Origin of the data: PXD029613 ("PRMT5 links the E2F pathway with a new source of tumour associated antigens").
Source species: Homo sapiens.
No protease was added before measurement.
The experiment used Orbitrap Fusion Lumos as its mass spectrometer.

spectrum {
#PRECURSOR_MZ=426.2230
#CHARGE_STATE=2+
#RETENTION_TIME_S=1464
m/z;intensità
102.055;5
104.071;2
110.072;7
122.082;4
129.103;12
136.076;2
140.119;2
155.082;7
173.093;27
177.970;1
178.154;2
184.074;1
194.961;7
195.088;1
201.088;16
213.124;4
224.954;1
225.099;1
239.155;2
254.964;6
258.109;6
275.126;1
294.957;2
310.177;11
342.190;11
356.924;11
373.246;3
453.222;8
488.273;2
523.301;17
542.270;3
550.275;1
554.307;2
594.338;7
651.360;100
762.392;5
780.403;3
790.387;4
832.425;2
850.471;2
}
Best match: AEGAGRPPP
Estimated probability: 99%
PTMs: none; Molecular formula: C36H58N12O12; Calculated mass: 850.4297 Da; Backbone bonds with an ion: 6 of 8; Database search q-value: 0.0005; Protein match: Protein FAM110A (FAM110A, Q9BQ89); Taxon: Homo sapiens; Neutral mass: 850.431 Da
Labelled peaks: 102.06 (imm. E); 173.09 (a2); 201.09 (b2); 213.12 (y2); 258.11 (b3); 310.18 (y3); 342.19 (int GAGR); 523.30 (y5); 542.27 (b6); 594.34 (y6); 651.36 (y7); 762.39 (y8-H2O); 780.40 (y8)